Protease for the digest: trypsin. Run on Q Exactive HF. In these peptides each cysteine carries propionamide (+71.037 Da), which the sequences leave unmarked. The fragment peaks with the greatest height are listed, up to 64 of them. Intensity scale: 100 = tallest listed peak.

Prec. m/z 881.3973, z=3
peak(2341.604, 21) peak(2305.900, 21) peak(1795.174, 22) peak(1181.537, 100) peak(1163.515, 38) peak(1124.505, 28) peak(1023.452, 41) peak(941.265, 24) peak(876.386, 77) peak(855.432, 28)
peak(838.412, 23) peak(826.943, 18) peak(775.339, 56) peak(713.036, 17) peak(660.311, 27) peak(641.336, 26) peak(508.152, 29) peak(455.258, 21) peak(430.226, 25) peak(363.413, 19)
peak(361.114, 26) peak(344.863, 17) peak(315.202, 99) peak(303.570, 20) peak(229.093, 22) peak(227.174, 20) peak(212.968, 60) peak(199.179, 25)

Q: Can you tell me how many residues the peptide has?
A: A total of 23 residues.

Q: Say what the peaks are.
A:
ion	m/z
a2	199.179
b2	227.174
internal NN	229.093
y3	315.202
internal CAD	361.114
y4	430.226
b4	455.258
internal CADM[Oxidation]	508.152
b5	641.336
y6	660.311
y7	775.339
b7-NH3	838.412
b7	855.432
y8	876.386
y9	1023.452
y10	1124.505
y11-H2O	1163.515
y11	1181.537

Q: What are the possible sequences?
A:
1) LLNNWDVCADM[Oxidation]VGTFTDTEDPAK, probability 99%

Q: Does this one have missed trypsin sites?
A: No missed sites.

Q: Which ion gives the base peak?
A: Ion: y11. m/z: 1181.537. Corresponds to the last 11 residues (GTFTDTEDPAK), charge 1+.